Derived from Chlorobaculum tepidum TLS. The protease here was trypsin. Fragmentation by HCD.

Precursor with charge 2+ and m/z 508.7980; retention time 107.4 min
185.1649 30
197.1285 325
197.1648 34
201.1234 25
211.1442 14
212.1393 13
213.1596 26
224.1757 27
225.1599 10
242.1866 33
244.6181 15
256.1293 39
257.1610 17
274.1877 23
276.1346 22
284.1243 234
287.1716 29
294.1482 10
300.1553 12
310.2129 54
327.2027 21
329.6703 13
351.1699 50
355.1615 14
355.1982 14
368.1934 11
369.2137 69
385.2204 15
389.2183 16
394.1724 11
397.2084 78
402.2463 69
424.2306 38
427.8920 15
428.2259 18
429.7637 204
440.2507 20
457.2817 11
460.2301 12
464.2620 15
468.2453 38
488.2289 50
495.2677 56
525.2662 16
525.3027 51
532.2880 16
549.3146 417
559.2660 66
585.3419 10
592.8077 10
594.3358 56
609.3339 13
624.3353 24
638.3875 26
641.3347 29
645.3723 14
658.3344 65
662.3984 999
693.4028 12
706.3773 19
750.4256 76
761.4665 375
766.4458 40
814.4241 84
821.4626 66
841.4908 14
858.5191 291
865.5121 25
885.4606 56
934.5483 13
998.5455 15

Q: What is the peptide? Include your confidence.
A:
- SAPVIFQVR, probability 0.99

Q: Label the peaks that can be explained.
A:
mz,ion
185.1649,VI-CO internal
197.1285,PV internal
213.1596,VI internal
256.1293,b3
257.1610,y2-NH3
274.1877,y2
276.1346,FQ internal
310.2129,PVI internal
327.2027,a4
355.1982,b4
385.2204,y3-NH3
389.2183,IFQ internal
402.2463,y3
429.7637,y7^2
457.2817,PVIF internal
532.2880,y4-NH3
549.3146,y4
585.3419,PVIFQ internal
645.3723,y5-NH3
662.3984,y5
761.4665,y6
841.4908,y7-NH3
858.5191,y7
Likely co-fragmented peptide: KLPADIAGVVAHGM(ox)K, 3+, precursor 508.28. Ions: b2 242.1866, y2 294.1482, y3 351.1699, y4 488.2289, b5 525.3027, y5 559.2660, b6 638.3875, y6 658.3344, b8 766.4458, y8 814.4241, b9 865.5121, y9 885.4606, y10 998.5455